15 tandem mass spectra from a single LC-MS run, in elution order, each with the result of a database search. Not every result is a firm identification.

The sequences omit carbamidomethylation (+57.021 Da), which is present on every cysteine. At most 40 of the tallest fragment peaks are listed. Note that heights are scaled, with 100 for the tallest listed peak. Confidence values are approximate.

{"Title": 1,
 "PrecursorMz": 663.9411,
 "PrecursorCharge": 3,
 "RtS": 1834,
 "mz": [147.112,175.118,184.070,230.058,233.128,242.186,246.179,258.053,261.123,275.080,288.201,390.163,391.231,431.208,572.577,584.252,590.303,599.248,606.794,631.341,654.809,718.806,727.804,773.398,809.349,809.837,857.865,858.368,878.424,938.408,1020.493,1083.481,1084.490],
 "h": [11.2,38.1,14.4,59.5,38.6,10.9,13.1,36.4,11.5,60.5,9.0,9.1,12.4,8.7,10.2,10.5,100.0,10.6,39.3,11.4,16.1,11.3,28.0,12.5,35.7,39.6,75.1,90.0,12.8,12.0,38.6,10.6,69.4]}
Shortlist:
1. CNPYEGTCECKPGFGGR isolated at M+1: fairly confident, 90%
Ions assigned:
  175.118 y(1)
  233.128 int(PY-CO)
  258.053 b(2)-NH3
  261.123 int(PY)
  275.080 b(2)
  390.163 int(PYE)
  431.208 y(8)-NH3²⁺
  584.252 y(10)²⁺
  590.303 y(6)
  718.806 y(13)-H2O²⁺
  727.804 y(13)²⁺
  857.865 y(15)²⁺
  858.368 y(15)²⁺ iso1
  878.424 y(8)

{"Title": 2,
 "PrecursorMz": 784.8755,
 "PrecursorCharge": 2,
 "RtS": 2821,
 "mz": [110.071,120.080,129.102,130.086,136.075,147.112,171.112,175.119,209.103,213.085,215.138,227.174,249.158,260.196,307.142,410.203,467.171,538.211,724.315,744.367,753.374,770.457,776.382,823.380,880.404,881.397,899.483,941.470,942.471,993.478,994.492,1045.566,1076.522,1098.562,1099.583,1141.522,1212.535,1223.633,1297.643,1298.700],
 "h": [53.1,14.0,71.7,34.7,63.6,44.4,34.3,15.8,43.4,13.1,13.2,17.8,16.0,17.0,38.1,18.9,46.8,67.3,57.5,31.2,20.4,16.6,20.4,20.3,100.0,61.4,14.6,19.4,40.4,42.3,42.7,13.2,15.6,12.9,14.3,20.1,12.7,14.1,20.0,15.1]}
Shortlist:
1. LGANAM(ox)LGVSVACCK isolated at M+2: fairly confident, 95%
2. LGAN(deam)AM(ox)LGVSVACCK isolated at M+1: doubtful, 5%
Ions assigned (first sequence):
  129.102 y(1)-H2O
  130.086 y(1)-NH3
  147.112 y(1)
  171.112 b(2)
  307.142 y(2)
  410.203 b(5)-NH3
  467.171 y(3)
  538.211 y(4)
  724.315 y(6)
  744.367 b(8)
  823.380 y(7)
  880.404 y(8)
  993.478 y(9)
  1076.522 y(10)-CH4SO

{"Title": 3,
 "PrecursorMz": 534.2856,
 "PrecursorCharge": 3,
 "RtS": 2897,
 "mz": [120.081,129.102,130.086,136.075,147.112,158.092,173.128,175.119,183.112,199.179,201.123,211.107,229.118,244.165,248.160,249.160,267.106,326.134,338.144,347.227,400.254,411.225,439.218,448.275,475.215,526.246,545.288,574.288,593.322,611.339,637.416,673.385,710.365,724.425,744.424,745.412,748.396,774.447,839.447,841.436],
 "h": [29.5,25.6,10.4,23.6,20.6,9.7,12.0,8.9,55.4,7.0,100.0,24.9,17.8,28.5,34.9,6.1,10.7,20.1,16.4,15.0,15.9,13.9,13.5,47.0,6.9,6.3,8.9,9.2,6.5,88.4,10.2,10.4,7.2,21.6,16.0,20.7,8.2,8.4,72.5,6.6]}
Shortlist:
1. IQSHPN(deam)VLAIYTDK isolated at M+1: doubtful, 35%
2. IQ(deam)SHPNVLAIYTDK isolated at M+1: doubtful, 10%
Ions assigned (first sequence):
  129.102 y(1)-H2O
  130.086 y(1)-NH3
  136.075 Imm-Y
  147.112 y(1)
  526.246 y(4)
  545.288 b(5)-H2O
  710.365 y(6)

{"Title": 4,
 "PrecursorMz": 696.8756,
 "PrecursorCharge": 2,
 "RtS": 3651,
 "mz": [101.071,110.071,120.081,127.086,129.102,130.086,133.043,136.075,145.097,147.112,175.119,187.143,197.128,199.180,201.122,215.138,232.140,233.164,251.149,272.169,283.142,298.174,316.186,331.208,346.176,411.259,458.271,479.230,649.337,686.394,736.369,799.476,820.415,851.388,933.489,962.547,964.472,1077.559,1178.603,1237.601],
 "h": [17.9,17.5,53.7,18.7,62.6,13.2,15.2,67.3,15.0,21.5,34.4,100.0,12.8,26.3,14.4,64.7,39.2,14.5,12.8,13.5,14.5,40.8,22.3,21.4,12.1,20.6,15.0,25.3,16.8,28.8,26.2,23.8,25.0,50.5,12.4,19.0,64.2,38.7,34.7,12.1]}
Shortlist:
1. TPFLIGVSGGTASGK isolated at M+1: tentative, 55%
2. YNINGEERRIK isolated at M+1: doubtful, 15%
Ions assigned (first sequence):
  120.081 Imm-F
  129.102 y(1)-H2O
  130.086 y(1)-NH3
  147.112 y(1)
  346.176 b(3)
  820.415 y(10)
  933.489 y(11)

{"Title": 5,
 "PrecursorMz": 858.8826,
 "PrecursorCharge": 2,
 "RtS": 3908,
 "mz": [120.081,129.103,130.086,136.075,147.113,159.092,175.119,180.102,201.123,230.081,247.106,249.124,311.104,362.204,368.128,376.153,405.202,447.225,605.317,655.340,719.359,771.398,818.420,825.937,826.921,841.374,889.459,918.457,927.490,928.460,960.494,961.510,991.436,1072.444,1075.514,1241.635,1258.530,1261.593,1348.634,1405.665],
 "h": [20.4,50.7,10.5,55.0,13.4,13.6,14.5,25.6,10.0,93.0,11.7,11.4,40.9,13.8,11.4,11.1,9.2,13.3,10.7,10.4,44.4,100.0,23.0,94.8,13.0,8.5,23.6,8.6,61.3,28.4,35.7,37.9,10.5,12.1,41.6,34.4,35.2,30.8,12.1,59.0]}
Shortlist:
1. YM(ox)GSWDAAVNSLEEK isolated at M+1: confident, 99%
Ions assigned:
  129.103 y(1)-H2O
  130.086 y(1)-NH3
  136.075 Imm-Y
  147.113 y(1)
  159.092 Imm-W
  247.106 b(2)-CH4SO
  311.104 b(2)
  368.128 b(3)
  405.202 y(3)
  605.317 y(5)
  719.359 y(6)
  818.420 y(7)
  889.459 y(8)
  960.494 y(9)
  1075.514 y(10)
  1261.593 y(11)
  1348.634 y(12)
  1405.665 y(13)

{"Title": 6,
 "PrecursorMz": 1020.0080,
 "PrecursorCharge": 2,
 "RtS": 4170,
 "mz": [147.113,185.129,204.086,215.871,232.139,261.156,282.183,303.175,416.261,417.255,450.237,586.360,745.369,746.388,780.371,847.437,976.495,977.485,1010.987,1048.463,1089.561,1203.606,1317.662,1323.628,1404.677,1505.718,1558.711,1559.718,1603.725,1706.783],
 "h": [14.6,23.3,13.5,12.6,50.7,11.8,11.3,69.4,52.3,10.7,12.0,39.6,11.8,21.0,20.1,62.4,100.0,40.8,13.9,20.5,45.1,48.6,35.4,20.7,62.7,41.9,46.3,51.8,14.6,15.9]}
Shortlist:
1. LAFSNTSNNIETCGILAGR isolated at M+1: confident, 99%
Ions assigned:
  185.129 b(2)
  232.139 y(2)
  303.175 y(3)
  416.261 y(4)
  586.360 y(6)
  746.388 y(7)
  847.437 y(8)
  976.495 y(9)
  1010.987 p-NH3²⁺
  1089.561 y(10)
  1203.606 y(11)
  1317.662 y(12)
  1404.677 y(13)
  1505.718 y(14)
  1706.783 y(16)

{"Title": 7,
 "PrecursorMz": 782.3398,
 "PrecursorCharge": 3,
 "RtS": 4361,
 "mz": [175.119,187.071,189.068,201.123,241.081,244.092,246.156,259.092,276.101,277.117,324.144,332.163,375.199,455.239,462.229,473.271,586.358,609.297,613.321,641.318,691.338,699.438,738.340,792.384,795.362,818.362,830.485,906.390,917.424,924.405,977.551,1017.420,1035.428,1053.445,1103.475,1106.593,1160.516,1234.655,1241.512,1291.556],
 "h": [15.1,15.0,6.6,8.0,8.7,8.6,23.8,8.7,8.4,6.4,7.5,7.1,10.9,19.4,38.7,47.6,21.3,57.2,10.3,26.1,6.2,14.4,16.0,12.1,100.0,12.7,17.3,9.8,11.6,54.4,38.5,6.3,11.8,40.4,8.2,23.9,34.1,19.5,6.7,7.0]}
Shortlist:
1. DTNSFFERFFENM(ox)IDCQK isolated at M+1: tentative, 40%
2. DGPHDMDRNFGPGGQSSFGPNR: doubtful, 5%
Ions assigned (first sequence):
  332.163 y(5)²⁺
  906.390 y(7)-H2O
  924.405 y(7)
  1035.428 b(16)²⁺
  1053.445 y(8)

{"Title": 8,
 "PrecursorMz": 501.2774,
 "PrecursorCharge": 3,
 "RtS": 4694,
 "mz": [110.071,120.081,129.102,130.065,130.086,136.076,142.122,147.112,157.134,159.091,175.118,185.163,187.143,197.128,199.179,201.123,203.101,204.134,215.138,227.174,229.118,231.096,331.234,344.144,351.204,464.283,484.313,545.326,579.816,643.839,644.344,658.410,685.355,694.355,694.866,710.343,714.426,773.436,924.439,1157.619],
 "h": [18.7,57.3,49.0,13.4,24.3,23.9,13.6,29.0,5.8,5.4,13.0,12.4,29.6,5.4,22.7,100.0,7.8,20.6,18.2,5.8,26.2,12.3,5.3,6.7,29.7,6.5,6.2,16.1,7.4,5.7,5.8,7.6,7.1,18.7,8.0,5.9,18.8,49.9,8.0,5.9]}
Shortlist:
1. ITEDSLQHLIFGK isolated at M+1: confident, 99%
Ions assigned:
  110.071 Imm-H
  120.081 Imm-F
  129.102 y(1)-H2O
  130.086 y(1)-NH3
  147.112 y(1)
  187.143 a(2)
  197.128 b(2)-H2O
  199.179 int(LI-CO)
  201.123 int(SL)
  203.101 int(TE-CO)
  204.134 y(2)
  215.138 b(2)
  227.174 int(LI)
  231.096 int(TE)
  351.204 y(3)
  464.283 y(4)
  643.839 y(11)²⁺
  644.344 y(11)²⁺ iso1
  685.355 y(12)-H2O²⁺
  694.355 y(12)²⁺
  714.426 y(6)
  924.439 b(8)
  1157.619 y(10)

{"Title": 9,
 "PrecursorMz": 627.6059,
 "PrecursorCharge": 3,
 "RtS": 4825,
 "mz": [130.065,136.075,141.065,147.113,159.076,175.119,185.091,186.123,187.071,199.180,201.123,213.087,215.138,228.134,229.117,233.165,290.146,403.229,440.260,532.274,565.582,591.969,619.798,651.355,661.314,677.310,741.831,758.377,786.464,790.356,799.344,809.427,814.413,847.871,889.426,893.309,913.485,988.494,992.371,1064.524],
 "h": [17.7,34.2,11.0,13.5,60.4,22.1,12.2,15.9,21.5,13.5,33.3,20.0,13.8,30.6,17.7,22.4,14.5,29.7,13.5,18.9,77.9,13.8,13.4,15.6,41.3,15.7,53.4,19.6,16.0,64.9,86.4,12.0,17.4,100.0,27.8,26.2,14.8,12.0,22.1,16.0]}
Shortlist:
1. DAPDEDVEVVEEELRD with a sodium ion in place of a proton (+21.982 Da) (unlocalised): fairly confident, 90%
Ions assigned:
  159.076 a(2)
  185.091 int(PD-CO)
  187.071 b(2)
  201.123 int(VE-CO)
  213.087 int(PD)
  229.117 int(VE)
  290.146 y(2)
  403.229 y(3)
  532.274 y(4)
  565.582 y(14)³⁺
  619.798 y(10)²⁺
  661.314 y(5)
  677.310 y(11)²⁺
  741.831 y(12)²⁺
  790.356 y(6)
  799.344 y(13)²⁺
  847.871 y(14)²⁺
  889.426 y(7)
  893.309 b(8)
  988.494 y(8)
  992.371 b(9)

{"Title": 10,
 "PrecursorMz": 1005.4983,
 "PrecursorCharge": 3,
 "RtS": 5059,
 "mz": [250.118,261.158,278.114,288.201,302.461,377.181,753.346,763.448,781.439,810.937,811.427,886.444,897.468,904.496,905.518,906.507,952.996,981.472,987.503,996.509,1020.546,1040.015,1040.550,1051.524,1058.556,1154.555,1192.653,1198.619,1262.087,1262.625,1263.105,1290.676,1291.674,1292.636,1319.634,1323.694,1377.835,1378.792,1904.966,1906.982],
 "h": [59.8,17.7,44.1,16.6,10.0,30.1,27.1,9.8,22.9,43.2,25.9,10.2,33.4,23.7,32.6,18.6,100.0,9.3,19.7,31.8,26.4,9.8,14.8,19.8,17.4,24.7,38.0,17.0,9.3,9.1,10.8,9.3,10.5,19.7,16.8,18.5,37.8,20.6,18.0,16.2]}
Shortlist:
1. NYVNSEEVSSPPCFLNGVAWFLNNKK isolated at M+1: tentative, 60%
2. NYVN(deam)SEEVSSPPCFLNGVAWFLNNKK: doubtful, 30%
Ions assigned (first sequence):
  250.118 a(2)
  278.114 b(2)
  377.181 b(3)
  763.448 y(6)
  952.996 y(16)²⁺
  987.503 y(17)-H2O²⁺
  996.509 y(17)²⁺
  1020.546 y(8)
  1040.015 y(18)²⁺
  1290.676 y(11)
  1291.674 y(11) iso1
  1904.966 y(16)

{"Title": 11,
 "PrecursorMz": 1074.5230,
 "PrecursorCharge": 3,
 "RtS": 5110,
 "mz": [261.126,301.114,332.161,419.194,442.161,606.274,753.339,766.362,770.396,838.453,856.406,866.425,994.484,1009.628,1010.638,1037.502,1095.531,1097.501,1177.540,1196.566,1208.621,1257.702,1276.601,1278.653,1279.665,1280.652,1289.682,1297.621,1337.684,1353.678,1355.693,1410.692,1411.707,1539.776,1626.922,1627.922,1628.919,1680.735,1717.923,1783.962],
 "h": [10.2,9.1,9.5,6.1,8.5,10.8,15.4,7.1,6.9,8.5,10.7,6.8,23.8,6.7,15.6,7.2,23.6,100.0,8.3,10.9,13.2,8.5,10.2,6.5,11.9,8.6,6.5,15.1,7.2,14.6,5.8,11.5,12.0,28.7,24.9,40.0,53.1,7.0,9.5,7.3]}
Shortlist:
1. DTNLDETM(ox)KLVESSTPYALTGAIFSQDEK isolated at M+2: fairly confident, 90%
Ions assigned:
  332.161 int(PYA)
  606.274 y(5)
  753.339 y(6)
  770.396 y(14)²⁺
  866.425 y(7)
  994.484 y(9)
  1095.531 y(10)
  1177.540 b(10)
  1208.621 y(11)
  1276.601 b(11)
  1279.665 y(12)
  1539.776 y(14)
  1680.735 b(15)

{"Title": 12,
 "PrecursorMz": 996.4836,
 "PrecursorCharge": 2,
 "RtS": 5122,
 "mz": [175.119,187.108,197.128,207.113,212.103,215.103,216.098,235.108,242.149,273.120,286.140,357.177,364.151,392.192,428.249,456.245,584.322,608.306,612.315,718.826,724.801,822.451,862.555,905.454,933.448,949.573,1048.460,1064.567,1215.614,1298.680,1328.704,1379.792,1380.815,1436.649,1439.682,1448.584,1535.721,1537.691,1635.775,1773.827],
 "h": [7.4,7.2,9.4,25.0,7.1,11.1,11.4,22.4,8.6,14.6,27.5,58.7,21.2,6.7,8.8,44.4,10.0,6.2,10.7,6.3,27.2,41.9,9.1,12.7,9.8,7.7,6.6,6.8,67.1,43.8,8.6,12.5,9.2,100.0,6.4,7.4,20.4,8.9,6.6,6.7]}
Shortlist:
1. DVAAVVPYQDSFDVFYR isolated at M+1: confident, 99%
Ions assigned:
  175.119 y(1)
  187.108 a(2)
  197.128 int(VP)
  207.113 int(SF-CO)
  215.103 b(2)
  235.108 int(SF)
  242.149 int(VAA)
  286.140 b(3)
  357.177 b(4)
  428.249 a(5)
  456.245 b(5)
  584.322 y(4)
  718.826 y(11)²⁺
  933.448 y(7)
  1048.460 y(8)
  1436.649 y(11)
  1535.721 y(12)
  1635.775 b(15)-H2O

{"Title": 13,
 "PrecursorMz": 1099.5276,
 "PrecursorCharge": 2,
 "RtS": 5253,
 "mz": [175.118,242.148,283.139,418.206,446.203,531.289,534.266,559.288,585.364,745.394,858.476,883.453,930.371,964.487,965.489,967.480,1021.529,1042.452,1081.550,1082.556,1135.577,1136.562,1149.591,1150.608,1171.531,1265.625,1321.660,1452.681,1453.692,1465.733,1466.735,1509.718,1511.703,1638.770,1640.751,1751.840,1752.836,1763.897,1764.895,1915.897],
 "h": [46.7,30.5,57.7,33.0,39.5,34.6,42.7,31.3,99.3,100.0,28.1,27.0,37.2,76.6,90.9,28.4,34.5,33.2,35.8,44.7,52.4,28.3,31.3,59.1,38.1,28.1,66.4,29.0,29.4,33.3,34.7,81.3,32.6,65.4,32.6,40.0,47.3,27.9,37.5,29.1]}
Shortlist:
1. GPQYLEGMWNYICPDLLK isolated at M+1: confident, 99%
Ions assigned:
  283.139 b(3)
  418.206 a(4)
  446.203 b(4)
  531.289 a(5)
  559.288 b(5)
  585.364 y(5)
  745.394 y(6)
  858.476 y(7)
  1021.529 y(8)
  1135.577 y(9)
  1321.660 y(10)
  1452.681 b(12)
  1453.692 b(12) iso1
  1509.718 y(12)
  1638.770 y(13)
  1751.840 y(14)
  1752.836 y(14) iso1

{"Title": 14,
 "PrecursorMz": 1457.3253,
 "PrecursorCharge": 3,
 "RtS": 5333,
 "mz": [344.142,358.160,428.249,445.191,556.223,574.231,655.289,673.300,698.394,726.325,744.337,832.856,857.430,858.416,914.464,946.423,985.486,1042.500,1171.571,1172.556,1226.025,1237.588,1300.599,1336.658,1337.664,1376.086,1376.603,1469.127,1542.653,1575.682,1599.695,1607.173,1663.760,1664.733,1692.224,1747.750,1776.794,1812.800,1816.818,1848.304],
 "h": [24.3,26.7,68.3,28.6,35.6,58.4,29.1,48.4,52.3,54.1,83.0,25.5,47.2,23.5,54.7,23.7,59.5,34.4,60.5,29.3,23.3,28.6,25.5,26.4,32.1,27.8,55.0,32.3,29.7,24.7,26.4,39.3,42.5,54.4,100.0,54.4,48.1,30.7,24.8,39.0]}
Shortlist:
1. SEIDEVALQGIEFWSNVSDEEVDLSM(ox)EEGEASEGGRPPSK isolated at M+2: fairly confident, 90%
Ions assigned:
  344.142 int(DEV)
  358.160 int(EID)
  428.249 y(4)
  445.191 b(4)
  556.223 b(5)-H2O
  574.231 b(5)
  655.289 b(6)-H2O
  673.300 b(6)
  698.394 y(7)
  726.325 b(7)-H2O
  744.337 b(7)
  857.430 b(8)
  914.464 y(9)
  946.423 y(18)²⁺
  985.486 b(9)
  1042.500 b(10)
  1171.571 y(12)
  1226.025 y(23)²⁺
  1300.599 y(13)
  1376.086 y(26)²⁺
  1469.127 y(27)²⁺
  1542.653 y(28)²⁺
  1607.173 y(29)²⁺
  1663.760 y(30)²⁺
  1692.224 y(31)²⁺
  1747.750 y(32)-NH3²⁺
  1776.794 y(17)
  1812.800 y(33)²⁺
  1848.304 y(34)²⁺

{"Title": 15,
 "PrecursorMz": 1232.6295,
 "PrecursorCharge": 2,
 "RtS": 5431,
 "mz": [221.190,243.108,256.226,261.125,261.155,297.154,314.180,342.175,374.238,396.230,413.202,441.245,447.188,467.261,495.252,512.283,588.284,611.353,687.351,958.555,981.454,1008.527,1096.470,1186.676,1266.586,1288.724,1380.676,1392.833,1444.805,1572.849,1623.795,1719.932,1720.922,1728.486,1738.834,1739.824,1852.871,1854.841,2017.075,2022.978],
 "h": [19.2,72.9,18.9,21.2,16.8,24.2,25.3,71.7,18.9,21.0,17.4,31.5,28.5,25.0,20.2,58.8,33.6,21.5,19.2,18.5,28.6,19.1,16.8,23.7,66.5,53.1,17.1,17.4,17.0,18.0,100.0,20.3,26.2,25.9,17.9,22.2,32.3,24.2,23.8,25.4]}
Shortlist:
1. M(ox)LADPAGAFTDAVDLSVDLAVLGGK isolated at M+2: fairly confident, 90%
Ions assigned:
  261.125 b(2)
  261.155 y(3)
  374.238 y(4)
  447.188 b(4)
  958.555 y(10)
  1008.527 y(21)²⁺
  1186.676 y(12)
  1572.849 y(16)
  1719.932 y(17)
  1720.922 y(17) iso1

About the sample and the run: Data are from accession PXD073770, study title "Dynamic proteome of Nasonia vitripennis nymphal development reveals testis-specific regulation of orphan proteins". Taxon: Nasonia vitripennis. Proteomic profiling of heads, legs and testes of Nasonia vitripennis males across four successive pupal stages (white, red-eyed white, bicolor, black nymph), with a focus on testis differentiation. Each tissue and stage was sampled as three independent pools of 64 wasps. The proteins underwent trypsin digestion. MS instrument: Q Exactive HF.